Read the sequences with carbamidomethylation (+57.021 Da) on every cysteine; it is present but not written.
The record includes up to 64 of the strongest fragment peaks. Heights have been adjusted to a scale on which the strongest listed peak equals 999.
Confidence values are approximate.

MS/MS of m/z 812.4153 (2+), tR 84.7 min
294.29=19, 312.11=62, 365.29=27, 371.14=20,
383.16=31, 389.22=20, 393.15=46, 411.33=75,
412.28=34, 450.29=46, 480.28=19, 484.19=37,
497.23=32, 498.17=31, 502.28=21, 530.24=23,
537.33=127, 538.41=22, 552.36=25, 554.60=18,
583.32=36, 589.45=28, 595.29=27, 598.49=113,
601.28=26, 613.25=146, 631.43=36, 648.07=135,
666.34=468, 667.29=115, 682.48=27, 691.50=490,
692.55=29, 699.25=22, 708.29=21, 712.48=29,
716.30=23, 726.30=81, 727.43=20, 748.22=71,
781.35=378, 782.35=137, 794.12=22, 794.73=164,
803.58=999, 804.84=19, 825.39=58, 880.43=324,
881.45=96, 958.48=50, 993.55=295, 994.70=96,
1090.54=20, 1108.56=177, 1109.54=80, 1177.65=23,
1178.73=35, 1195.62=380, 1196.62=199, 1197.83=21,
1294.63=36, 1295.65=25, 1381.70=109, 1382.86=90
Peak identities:
312.11	b3-H2O
411.33	b4-H2O
450.29	y3
497.23	y8++
537.33	y4
538.41	y4 iso1
598.49	y10++
613.25	b6-H2O
631.43	b6
648.07	y11++
666.34	y5
667.29	y5 iso1
691.50	y12++
726.30	b7-H2O
727.43	b7-H2O iso1
781.35	y6
782.35	y6 iso1
803.58	parent-H2O++
825.39	b8-H2O
880.43	y7
881.45	y7 iso1
958.48	b9
993.55	y8
994.70	y8 iso1
1090.54	y9-H2O
1108.56	y9
1109.54	y9 iso1
1177.65	y10-H2O
1195.62	y10
1196.62	y10 iso1
1294.63	y11
1295.65	y11 iso1
1381.70	y12
1382.86	y12 iso1
Top candidate: EISVSDLVDESFKR
Confidence: 0.99
Formula: C70H114N18O26; Precursor mass error: +0.5 ppm; Taxon: Thermaerobacillus caldiproteolyticus; Residues whose order the peaks leave open: E1-I2, F12-R14

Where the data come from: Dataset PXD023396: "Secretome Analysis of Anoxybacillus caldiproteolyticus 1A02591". The specimen is from Thermaerobacillus caldiproteolyticus. Sample details: strain: 1A02591; material: culture supernatant (secretome); medium: casein medium (0.3% casein, 0.2% yeast extract, artificial seawater, pH 7.5); time: 12 h growth at 55°C; extract: TCA/acetone precipitated proteins, trypsin digest; genome: JAEILW000000000. Digest: trypsin. The instrument was LTQ Orbitrap Elite, and the fragmentation method was CID. The fragment scans are low resolution (about ±0.5 m/z).